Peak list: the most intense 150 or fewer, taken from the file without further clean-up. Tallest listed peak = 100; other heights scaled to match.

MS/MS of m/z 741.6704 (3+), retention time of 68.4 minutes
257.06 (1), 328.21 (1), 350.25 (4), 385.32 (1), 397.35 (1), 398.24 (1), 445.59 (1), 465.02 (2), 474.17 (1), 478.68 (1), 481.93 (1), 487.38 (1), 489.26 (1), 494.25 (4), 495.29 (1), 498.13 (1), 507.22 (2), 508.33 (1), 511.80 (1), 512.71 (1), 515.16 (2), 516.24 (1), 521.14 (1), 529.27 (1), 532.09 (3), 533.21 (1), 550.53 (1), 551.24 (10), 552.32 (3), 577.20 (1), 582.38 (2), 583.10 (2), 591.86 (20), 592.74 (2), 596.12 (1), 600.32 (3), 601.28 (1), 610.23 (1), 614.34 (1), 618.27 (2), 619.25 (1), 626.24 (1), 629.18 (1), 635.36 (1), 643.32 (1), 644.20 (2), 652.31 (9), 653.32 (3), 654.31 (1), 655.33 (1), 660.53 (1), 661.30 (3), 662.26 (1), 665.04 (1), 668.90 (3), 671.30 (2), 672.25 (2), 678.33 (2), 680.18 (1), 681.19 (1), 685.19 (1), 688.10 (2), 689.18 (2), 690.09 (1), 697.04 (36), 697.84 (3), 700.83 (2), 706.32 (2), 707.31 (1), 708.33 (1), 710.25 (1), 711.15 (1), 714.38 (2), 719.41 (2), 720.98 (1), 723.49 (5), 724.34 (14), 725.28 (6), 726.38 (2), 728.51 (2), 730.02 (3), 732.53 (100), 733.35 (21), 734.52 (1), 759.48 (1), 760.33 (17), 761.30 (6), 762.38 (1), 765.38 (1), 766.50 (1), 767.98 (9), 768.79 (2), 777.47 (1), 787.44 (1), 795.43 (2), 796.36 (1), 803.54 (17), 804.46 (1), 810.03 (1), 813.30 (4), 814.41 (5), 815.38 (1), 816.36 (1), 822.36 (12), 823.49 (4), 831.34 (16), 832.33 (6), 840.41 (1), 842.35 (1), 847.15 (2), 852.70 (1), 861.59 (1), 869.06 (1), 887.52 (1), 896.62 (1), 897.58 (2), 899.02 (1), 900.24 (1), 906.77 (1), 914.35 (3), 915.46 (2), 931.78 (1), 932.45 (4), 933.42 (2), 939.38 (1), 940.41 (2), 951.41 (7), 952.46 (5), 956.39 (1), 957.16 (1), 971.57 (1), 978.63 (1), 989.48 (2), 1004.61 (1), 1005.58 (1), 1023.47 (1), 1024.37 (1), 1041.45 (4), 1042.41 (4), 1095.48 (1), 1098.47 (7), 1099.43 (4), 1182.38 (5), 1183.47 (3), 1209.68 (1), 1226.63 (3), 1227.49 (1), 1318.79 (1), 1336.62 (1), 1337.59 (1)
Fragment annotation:
| m/z | ion |
|---|---|
| 591.86 | y10^2+ |
| 600.32 | b6-H2O |
| 601.28 | b6-H2O iso1 |
| 671.30 | b7-H2O |
| 697.04 | y12^2+ |
| 732.53 | y13^2+ |
| 760.33 | b8 |
| 761.30 | b8 iso1 |
| 767.98 | y14^2+ |
| 803.54 | y15^2+ |
| 813.30 | b9-H2O |
| 814.41 | b9-NH3 |
| 815.38 | b9-NH3 iso1 |
| 831.34 | b9 |
| 832.33 | b9 iso1 |
| 1041.45 | b11 |
| 1182.38 | y10 |
| 1183.47 | y10 iso1 |
Likeliest peptide: NTESSVAAAPLPEGYNDGC(+71.04)TR
Assignment confidence: 0.35
Not ruled out: nothing close
Observed mass: 2221.989 Da

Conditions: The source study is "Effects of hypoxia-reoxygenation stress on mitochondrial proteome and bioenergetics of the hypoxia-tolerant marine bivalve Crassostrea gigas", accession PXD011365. This one is from Magallana gigas. Proteolysis: trypsin. The fragmentation method was CID. Low-resolution MS/MS; allow 0.5 m/z on fragment masses.